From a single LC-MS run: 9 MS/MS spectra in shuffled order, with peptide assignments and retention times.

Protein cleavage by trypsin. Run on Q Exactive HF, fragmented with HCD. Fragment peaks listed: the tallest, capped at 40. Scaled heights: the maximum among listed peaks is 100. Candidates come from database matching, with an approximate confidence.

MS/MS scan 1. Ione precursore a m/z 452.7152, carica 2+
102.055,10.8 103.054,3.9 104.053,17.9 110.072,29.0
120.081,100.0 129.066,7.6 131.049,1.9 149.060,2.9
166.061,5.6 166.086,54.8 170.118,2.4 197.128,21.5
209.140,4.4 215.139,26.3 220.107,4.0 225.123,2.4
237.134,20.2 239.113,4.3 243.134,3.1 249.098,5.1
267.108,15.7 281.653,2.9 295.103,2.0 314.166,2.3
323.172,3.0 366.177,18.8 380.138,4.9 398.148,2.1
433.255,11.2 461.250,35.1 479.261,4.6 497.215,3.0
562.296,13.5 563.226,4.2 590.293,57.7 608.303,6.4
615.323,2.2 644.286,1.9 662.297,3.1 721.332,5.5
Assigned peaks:
y1	166.086
y4	563.226
y5	662.297
b2	243.134
b4	479.261
b5	608.303
y5-H2O	644.286
b2-H2O	225.123
b4-H2O	461.250
b5-H2O	590.293
b6-H2O	721.332
a1	102.055
a2	215.139
internal VH-CO	209.140
internal VH	237.134
internal HE-CO	239.113
internal HE-H2O	249.098
internal HE	267.108
internal VHE	366.177
internal HEM-H2O	380.138
internal HEM	398.148
internal VHEM	497.215
M immonium	104.053
H immonium	110.072
F immonium	120.081
First choice: EIVHEMF
Estimated confidence: 0.98
Close rivals: none
RT: 36.6 min

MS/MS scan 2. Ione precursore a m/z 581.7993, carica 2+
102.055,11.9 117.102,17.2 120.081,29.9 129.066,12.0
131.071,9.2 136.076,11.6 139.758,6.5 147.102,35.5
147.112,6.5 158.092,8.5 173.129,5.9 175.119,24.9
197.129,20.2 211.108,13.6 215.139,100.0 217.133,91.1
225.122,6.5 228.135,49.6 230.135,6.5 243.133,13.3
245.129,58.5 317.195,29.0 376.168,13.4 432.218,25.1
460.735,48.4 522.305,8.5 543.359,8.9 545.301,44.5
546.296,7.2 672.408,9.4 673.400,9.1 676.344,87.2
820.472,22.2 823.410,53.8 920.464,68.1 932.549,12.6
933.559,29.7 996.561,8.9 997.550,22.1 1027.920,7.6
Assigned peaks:
y1	175.119
y3	317.195
y4	432.218
y5	545.301
y6	676.344
y7	823.410
y8	920.464
y8(2+)	460.735
b2	243.133
y1-NH3	158.092
b2-H2O	225.122
a1	102.055
a2	215.139
internal PF-CO	217.133
internal PF	245.129
internal PFM	376.168
F immonium	120.081
First choice: EIPFMLDAAR
Estimated confidence: 0.99
Close rivals: none
RT: 48.6 min

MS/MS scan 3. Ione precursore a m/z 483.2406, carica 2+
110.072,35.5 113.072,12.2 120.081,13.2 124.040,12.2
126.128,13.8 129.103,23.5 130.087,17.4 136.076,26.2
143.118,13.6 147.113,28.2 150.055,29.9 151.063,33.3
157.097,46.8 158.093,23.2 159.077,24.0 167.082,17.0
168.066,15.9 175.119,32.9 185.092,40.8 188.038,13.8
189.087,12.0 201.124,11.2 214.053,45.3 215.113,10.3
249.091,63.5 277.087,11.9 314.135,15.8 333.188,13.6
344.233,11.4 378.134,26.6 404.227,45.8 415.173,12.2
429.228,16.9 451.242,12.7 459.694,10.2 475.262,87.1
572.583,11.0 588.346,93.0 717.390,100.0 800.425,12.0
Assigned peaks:
y1	175.119
y3	333.188
y4	404.227
y5	475.262
y6	588.346
y7	717.390
b2	249.091
b3	378.134
y1-NH3	158.093
y2-NH3	215.113
y8-CH4SO	800.425
b2-CH4SO	185.092
b3-CH4SO	314.135
precursor-CH4SO(2+)	451.242
internal TG	159.077
internal M[Oxidation]E	277.087
First choice: TM[Oxidation]ELAATGR
Estimated confidence: 0.99
Close rivals: none
RT: 12.3 min

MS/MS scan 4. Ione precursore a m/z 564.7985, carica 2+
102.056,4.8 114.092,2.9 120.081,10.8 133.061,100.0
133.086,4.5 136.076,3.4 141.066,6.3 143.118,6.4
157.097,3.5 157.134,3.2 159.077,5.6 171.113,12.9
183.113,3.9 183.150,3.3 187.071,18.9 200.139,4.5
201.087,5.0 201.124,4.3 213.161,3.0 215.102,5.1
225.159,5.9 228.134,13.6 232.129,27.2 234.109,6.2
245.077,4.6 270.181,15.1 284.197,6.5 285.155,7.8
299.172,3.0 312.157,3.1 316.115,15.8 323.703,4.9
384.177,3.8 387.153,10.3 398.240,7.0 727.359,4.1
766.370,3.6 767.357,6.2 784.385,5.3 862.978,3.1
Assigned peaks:
y1	133.061
y2	232.129
b2	187.071
b3	316.115
b4	387.153
b7	727.359
b8	784.385
y2-NH3	215.102
b8-H2O	766.370
b8-NH3	767.357
a2	159.077
internal IG-CO	143.118
internal IG	171.113
internal LN-CO	200.139
internal EA	201.087
internal LV	213.161
internal LN	228.134
internal DE	245.077
internal GLV	270.181
internal IGL	284.197
internal NIG	285.155
internal ALN	299.172
internal LNIG	398.240
E immonium	102.056
First choice: ADEALNIGLVN
Estimated confidence: 0.99
Close rivals: none
RT: 44.5 min

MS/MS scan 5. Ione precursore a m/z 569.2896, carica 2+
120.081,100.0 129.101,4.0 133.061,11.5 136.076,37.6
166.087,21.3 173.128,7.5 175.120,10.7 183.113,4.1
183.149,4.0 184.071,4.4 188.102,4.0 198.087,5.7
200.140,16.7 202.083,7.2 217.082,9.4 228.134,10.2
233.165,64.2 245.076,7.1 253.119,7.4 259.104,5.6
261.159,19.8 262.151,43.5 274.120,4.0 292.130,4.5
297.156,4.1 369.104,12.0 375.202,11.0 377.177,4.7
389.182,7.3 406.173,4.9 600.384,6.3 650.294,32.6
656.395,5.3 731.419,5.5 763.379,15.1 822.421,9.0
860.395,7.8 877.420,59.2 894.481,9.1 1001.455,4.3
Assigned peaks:
y1	175.120
y2	262.151
y3	377.177
y5	650.294
y6	763.379
y7	877.420
b2	261.159
b3	375.202
y7-NH3	860.395
a2	233.165
internal IN-CO	200.140
internal IN	228.134
internal IC[Carbamidomethyl]	274.120
F immonium	120.081
First choice: FINIC[Carbamidomethyl]IDSR
Estimated confidence: 0.99
Close rivals: none
RT: 39.5 min

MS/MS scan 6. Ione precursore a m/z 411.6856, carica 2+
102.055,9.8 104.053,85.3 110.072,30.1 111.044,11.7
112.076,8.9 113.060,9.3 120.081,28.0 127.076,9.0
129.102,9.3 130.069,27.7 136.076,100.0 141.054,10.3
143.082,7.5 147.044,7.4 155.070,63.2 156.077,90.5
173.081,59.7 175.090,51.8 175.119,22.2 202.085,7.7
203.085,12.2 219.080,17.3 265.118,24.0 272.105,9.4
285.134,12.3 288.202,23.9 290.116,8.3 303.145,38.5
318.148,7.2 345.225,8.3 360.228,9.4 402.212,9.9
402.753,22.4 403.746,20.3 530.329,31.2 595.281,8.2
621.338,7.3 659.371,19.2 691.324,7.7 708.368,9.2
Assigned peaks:
y1	156.077
y2	303.145
y3	402.212
y6	691.324
b2	203.085
b3	290.116
y2-H2O	285.134
b3-H2O	272.105
a2	175.090
internal SMV	318.148
M immonium	104.053
H immonium	110.072
F immonium	120.081
First choice: MASMVFH
Estimated confidence: 0.99
Close rivals: none
RT: 30.5 min

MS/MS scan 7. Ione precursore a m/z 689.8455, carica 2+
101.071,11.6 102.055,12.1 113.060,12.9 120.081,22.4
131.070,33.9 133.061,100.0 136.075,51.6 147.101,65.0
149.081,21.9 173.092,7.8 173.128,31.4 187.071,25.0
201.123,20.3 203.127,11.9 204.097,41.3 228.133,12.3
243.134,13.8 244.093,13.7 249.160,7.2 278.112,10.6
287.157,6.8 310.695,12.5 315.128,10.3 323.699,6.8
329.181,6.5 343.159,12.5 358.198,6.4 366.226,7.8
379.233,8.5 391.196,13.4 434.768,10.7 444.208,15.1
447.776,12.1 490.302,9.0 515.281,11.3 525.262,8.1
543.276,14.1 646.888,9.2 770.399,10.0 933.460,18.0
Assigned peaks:
y1	133.061
y2	204.097
b2	201.123
b3	329.181
b4	444.208
b5	543.276
b7	770.399
b8	933.460
y2-NH3	187.071
y3-H2O	315.128
b5-H2O	525.262
a2	173.128
a5	515.281
internal VQ	228.133
internal IE	243.134
internal QD	244.093
internal NY	278.112
internal VQD	343.159
internal INY	391.196
Q immonium	101.071
E immonium	102.055
Y immonium	136.075
First choice: TVQDVINYIEAN
Estimated confidence: 0.99
Close rivals: none
RT: 50.6 min

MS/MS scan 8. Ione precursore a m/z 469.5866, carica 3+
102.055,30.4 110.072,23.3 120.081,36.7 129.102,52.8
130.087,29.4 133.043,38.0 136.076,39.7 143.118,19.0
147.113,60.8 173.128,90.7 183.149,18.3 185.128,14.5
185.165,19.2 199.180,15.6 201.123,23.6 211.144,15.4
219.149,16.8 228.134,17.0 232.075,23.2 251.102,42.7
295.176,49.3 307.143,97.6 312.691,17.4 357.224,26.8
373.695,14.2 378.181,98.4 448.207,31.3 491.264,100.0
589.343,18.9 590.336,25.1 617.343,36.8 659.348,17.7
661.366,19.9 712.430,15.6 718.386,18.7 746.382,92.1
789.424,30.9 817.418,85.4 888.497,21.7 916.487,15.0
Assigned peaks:
y1	147.113
y2	307.143
y3	378.181
y4	491.264
y5	590.336
y6	661.366
b2	201.123
b3	357.224
b5	617.343
b6	746.382
b6(2+)	373.695
b7	817.418
b8	916.487
y1-H2O	129.102
y1-NH3	130.087
a2	173.128
a5	589.343
a6	718.386
a7	789.424
a8	888.497
internal IA	185.128
internal AC[Carbamidomethyl]	232.075
E immonium	102.055
C(cam) immonium	133.043
Y immonium	136.076
First choice: SLRPYEAVIAC[Carbamidomethyl]K
Estimated confidence: 0.99
Close rivals: none
RT: 30.1 min

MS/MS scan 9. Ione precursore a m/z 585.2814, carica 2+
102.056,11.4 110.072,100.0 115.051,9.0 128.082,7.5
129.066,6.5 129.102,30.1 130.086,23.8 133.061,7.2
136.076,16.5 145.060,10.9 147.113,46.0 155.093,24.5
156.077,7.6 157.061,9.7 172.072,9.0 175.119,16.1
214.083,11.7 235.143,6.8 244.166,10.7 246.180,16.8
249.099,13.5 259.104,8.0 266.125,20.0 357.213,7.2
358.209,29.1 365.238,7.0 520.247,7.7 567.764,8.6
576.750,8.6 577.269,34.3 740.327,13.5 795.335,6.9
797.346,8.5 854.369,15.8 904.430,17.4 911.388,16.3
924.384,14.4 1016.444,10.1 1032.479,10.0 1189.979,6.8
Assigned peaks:
y1	147.113
y2	246.180
y8	904.430
y9	1032.479
b2	266.125
b7	795.335
b8	924.384
y1-H2O	129.102
y1-NH3	130.086
y3-H2O	357.213
b2-NH3	249.099
E immonium	102.056
H immonium	110.072
First choice: HQNVNSDEVK
Estimated confidence: 0.99
Close rivals: none
RT: 8.5 min